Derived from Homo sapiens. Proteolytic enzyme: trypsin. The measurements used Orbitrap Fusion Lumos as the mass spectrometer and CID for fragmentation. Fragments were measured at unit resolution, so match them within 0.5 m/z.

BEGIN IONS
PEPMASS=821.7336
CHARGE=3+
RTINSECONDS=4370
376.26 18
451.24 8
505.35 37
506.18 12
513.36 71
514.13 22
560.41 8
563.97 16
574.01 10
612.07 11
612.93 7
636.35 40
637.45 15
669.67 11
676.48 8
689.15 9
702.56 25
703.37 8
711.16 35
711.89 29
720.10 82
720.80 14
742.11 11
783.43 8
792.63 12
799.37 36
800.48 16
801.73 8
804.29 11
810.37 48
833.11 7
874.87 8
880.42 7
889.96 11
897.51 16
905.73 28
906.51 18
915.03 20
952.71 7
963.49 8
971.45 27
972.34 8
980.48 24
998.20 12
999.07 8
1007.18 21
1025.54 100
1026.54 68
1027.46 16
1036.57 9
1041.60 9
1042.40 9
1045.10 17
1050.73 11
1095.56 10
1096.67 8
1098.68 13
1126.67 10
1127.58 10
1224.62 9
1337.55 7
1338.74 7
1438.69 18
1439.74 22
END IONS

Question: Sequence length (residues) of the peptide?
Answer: Length: 19 residues.

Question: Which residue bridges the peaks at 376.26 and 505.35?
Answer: gap=129.09; residue=glutamate (E); residue mass=129.04

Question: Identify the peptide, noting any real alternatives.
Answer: LHISPSNMTNQNTPEYMEK(tmt)
How sure: 0.99
Alternative assignments: none close

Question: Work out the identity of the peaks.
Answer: 1025.54 [y_6]; 720.10 [b_13²⁺]; 513.36 [y_6²⁺]; 1026.54 [y_6 M+1]; 636.35 [y_3]; 505.35 [y_2]; 799.37 [y_4]; 1007.18 [y_15²⁺]; 915.03 [y_13²⁺]; 376.26 [y_1]; 1438.69 [b_13]; 800.48 [y_4 M+1]; 563.97 [y_7²⁺]; 637.45 [y_3 M+1]; 792.63 [y_11²⁺]; 506.18 [y_2 M+1]; 669.67 [b_12²⁺]; 742.11 [y_10²⁺]; 1050.73 [y_16²⁺]; 1126.67 [y_7]; 1095.56 [b_10]; 1041.60 [y_16-H2O²⁺]; 451.24 [b_4]; 963.49 [b_9-H2O]; 1096.67 [b_10 M+1]; 783.43 [y_11-H2O²⁺]; 880.42 [b_8]; 1337.55 [b_12]; 1338.74 [b_12 M+1]; 833.11 [b_15²⁺]